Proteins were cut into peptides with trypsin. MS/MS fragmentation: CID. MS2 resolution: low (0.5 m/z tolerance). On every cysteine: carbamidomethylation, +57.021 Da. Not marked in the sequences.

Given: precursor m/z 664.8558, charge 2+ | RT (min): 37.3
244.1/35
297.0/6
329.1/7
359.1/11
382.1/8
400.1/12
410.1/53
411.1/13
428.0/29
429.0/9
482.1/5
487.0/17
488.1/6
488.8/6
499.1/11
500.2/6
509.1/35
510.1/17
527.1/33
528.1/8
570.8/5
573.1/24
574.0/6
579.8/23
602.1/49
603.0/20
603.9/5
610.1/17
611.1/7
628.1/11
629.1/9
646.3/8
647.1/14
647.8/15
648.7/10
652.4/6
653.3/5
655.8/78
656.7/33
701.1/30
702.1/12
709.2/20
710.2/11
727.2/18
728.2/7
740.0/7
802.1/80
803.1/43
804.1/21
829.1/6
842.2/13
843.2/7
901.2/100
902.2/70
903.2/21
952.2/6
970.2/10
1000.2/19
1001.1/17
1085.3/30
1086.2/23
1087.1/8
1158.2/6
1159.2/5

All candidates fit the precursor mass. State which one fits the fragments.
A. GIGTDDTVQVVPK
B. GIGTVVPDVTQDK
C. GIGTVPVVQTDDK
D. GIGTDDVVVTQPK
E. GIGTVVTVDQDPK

Chosen: E (GIGTVVTVDQDPK). b and y ion matches: 7 for A, 8 for B, 8 for C, 6 for D and 18 for E.

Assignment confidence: 0.99
Peak annotations: 244.1 -> y2, 329.1 -> b4, 359.1 -> y3, 400.1 -> a5, 410.1 -> b5-H2O, 411.1 -> b5-H2O 13C, 428.0 -> b5, 429.0 -> b5 13C, 487.0 -> y4, 488.1 -> y4 13C, 499.1 -> a6, 509.1 -> b6-H2O, 527.1 -> b6, 528.1 -> b6 13C, 570.8 -> y11-H2O++, 579.8 -> y11++, 602.1 -> y5, 603.0 -> y5 13C, 610.1 -> b7-H2O, 611.1 -> b7-H2O 13C, 628.1 -> b7, 655.8 -> precursor-H2O++, 701.1 -> y6, 702.1 -> y6 13C, 709.2 -> b8-H2O, 710.2 -> b8-H2O 13C, 727.2 -> b8, 728.2 -> b8 13C, 802.1 -> y7, 803.1 -> y7 13C, 842.2 -> b9, 843.2 -> b9 13C, 901.2 -> y8, 902.2 -> y8 13C, 952.2 -> b10-H2O, 970.2 -> b10, 1000.2 -> y9, 1085.3 -> b11, 1086.2 -> b11 13C, 1158.2 -> y11, 1159.2 -> y11 13C